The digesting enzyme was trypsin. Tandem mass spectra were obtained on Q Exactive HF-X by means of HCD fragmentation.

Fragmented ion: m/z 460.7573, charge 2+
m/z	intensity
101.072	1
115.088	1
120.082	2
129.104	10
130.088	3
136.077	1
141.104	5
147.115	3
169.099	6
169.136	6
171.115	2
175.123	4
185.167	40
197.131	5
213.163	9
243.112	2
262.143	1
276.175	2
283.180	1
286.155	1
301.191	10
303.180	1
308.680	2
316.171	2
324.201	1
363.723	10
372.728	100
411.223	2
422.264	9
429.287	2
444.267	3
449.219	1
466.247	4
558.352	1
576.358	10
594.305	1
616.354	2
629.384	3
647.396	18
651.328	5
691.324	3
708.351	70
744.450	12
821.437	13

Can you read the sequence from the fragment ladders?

Taking the precursor at m/z 460.7573 with its charge of 2+, we get a neutral mass of 919.500 Da.

Starting from water plus a proton (19.018), the y series reads from the C-terminus:
y1 175.123: +156.105 = R
y2 303.180: +128.057 = Q
y3 466.247: +163.067 = Y
y4 594.305: +128.058 = Q
y5 651.328: +57.023 = G
y6 708.351: +57.023 = G
y7 821.437: +113.086 = L/I
Delta mass, final y ion to intact peptide (MH+): 99.07 = V

Spectrum assigned to VLGGQYQR (calc. 919.488 Da). Note that the steps do not separate L from I.

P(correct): 99%
Peak assignments:
- 101.072: immonium Q
- 136.077: immonium Y
- 175.123: y1
- 185.167: a2
- 213.163: b2
- 243.112: GGQ internal
- 286.155: y2-17
- 303.180: y2
- 411.223: y7^2+
- 449.219: y3-17
- 466.247: y3
- 594.305: y4
- 651.328: y5
- 691.324: y6-17
- 708.351: y6
- 821.437: y7